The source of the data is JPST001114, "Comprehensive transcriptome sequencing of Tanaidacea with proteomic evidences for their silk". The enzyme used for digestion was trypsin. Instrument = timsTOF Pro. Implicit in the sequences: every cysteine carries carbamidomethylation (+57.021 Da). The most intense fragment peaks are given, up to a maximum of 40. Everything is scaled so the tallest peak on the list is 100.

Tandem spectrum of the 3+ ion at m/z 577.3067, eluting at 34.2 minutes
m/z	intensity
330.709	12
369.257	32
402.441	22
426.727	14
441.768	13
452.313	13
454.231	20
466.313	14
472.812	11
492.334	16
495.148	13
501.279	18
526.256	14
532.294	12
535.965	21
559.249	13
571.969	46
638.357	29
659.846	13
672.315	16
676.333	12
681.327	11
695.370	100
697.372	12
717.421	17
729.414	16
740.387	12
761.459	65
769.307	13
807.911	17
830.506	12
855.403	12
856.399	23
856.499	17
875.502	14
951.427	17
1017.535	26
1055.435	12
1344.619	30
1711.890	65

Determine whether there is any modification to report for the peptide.
No reportable modification.

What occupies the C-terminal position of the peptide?
Lysine, K.

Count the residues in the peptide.
16 residues in total.

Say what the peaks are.
454.231: y4, 638.357: y6, 695.370: y7, 855.403: y8, 681.327: y13 2+, 369.257: b3, 466.313: b4, 330.709: b6 2+, 761.459: b7, 875.502: b8, 951.427: y9-H2O, 1344.619: y13-NH3, 672.315: y13-H2O 2+, 1017.535: b9-H2O, 740.387: b14-NH3 2+

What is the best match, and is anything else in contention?
VIRPPPTNCGALGYSK
Est. probability: 99%
Next best: none

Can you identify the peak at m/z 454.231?
m/z 454.231 = y4; the last 4 residues (GYSK), charge 1+.

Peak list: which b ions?
b3, b4, b6, b7 and b8.

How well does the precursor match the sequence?
The calculated m/z comes out at 577.3067, for an error of +0.1 ppm.